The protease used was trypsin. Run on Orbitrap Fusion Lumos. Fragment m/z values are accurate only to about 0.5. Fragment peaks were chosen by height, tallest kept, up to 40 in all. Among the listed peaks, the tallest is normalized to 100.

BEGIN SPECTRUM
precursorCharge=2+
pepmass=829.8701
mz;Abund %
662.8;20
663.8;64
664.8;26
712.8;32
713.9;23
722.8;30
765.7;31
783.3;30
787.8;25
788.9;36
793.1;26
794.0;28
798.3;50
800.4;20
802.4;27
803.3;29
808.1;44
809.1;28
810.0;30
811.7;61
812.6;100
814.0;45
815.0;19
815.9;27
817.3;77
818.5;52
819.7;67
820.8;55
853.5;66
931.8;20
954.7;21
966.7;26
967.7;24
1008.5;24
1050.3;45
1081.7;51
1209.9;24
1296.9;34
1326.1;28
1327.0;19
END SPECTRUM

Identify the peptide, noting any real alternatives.
TNFSGADLSDTLM[+15.9949]DR
Estimated confidence: 99%

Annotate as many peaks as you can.
853.5 [y7]; 966.7 [y8]; 1081.7 [y9]; 1209.9 [y11]; 1296.9 [y12]; 722.8 [y13++]; 1008.5 [b10]

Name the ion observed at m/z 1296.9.
You are looking at y12 at m/z 1296.9, which corresponds to the last 12 residues (SGADLSDTLMDR), charge 1+.

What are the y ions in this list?
y7, y8, y9, y11, y12 and y13.

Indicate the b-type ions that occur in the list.
b10.